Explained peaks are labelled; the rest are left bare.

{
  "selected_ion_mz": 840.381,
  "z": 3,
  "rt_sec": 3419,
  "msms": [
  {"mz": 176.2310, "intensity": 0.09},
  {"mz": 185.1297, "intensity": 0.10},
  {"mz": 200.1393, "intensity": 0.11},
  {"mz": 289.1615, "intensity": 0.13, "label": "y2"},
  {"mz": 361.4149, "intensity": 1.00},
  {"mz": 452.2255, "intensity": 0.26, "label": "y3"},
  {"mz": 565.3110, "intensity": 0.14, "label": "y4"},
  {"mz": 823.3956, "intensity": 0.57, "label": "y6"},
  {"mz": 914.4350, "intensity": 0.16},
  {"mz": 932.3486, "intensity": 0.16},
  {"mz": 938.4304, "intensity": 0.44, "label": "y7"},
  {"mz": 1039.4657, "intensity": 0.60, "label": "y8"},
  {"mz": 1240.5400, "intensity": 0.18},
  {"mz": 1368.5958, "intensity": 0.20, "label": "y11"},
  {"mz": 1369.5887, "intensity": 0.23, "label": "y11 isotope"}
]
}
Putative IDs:
1. NTAM(ox)NTFQNIEEATDEEIYNR: 90%
Mods: oxidation on M4
Calculated mass: 2518.0918 Da
Protein: Uncharacterized protein (DDB_G0288329, Q54J36)
Residues: 64-84
Organism: Dictyostelium discoideum

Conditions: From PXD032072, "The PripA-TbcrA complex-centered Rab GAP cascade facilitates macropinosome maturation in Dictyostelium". Sample: Dictyostelium discoideum. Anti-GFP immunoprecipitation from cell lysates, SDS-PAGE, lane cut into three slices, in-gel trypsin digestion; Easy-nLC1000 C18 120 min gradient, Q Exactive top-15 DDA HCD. The digestion used trypsin. Instrument: Q Exactive (fragmentation by HCD).